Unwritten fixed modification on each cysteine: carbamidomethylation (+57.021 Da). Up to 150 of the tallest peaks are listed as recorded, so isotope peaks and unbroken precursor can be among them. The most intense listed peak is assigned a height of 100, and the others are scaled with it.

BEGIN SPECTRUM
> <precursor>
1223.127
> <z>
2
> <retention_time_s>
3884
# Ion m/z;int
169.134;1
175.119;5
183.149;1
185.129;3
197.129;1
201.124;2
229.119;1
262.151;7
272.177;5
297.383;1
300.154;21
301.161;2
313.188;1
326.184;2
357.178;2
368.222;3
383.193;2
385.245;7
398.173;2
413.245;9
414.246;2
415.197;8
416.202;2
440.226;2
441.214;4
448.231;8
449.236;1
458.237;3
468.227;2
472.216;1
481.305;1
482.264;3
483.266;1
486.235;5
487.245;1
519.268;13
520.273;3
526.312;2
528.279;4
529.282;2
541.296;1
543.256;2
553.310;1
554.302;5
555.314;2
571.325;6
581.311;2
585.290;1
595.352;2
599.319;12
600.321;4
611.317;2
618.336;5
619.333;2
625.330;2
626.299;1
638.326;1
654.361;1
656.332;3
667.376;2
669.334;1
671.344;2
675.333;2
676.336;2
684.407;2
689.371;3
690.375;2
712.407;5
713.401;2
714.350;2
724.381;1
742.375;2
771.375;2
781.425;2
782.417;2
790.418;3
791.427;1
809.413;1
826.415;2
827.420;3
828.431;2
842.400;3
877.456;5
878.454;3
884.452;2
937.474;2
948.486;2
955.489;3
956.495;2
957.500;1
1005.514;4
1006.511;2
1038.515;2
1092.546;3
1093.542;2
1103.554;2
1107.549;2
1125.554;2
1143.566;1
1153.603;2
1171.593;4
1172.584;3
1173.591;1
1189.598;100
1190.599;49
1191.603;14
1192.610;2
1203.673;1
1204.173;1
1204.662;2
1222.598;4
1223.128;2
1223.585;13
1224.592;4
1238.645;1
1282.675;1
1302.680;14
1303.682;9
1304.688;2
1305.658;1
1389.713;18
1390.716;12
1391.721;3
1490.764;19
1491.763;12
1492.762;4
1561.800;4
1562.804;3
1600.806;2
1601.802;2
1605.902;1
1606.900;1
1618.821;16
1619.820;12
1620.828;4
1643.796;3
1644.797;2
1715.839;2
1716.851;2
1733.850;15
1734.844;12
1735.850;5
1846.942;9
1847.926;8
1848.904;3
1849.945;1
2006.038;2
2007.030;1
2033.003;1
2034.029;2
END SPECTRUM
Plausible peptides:
1) LADLWLDGATSLPSGASTAVAWSR - very high, 99%
Molecular formula: C109H169N29O35
Intensity explained: 74%
Cleavages seen: 22 of 23
Protein: Zinc-dependent metalloprotease (OGH68_24310, A0ABY6IC29)
Organism: Streptomyces peucetius
Stretches of unproven order: L1-A2
Annotated peaks:
1189.598,y12
1190.599,y12 iso1
300.154,b3
1490.764,y15
1389.713,y14
1618.821,y17
1733.850,y18
1302.680,y13
1191.603,y12 iso2
519.268,y4
1619.820,y17 iso1
1390.716,y14 iso1
599.319,b5
1491.763,y15 iso1
1734.844,y18 iso1
1303.682,y13 iso1
1846.942,y19
448.231,y3
415.197,internal DLW
262.151,y2
571.325,a5
1735.850,y18 iso2
877.456,y8
486.235,internal ADLW
175.119,y1
712.407,b6
618.336,y5
528.279,internal DLWL
1005.514,y10
1492.762,y15 iso2
1561.800,y16
600.321,b5 iso1
1620.828,y17 iso2
1171.593,y12-H2O
689.371,y6
955.489,b9
1562.804,y16 iso1
1092.546,y11
520.273,y4 iso1
1391.721,y14 iso2
185.129,b2
790.418,y7
878.454,y8 iso1
1304.688,y13 iso2
581.311,b5-H2O
1192.610,y12 iso3
201.124,internal SL
1223.128,prec++
1006.511,y10 iso1
1125.554,b11-H2O
1715.839,y18-H2O
956.495,b9 iso1
684.407,a6
948.486,y9
937.474,b9-H2O
416.202,internal DLW iso1
1093.542,y11 iso1
1601.802,y17-NH3
529.282,internal DLWL iso1
357.178,internal LDGA
884.452,b8
690.375,y6 iso1
1600.806,y17-H2O
1716.851,y18-H2O iso1
229.119,internal DL
2033.003,y20
791.427,y7 iso1
1143.566,b11
1238.645,b12-H2O
957.500,b9 iso2
809.413,b7-H2O
449.236,y3 iso1
472.216,internal WLDG

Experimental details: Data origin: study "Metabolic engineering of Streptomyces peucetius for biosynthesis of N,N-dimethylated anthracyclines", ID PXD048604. This one is from Streptomyces peucetius subsp. caesius. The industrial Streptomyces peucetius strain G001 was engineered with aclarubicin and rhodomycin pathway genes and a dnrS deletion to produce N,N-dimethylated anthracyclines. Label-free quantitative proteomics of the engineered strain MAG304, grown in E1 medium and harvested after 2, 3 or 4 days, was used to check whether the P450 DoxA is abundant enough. The protein sample was treated with trypsin for digestion. Setup: Q Exactive HF, HCD.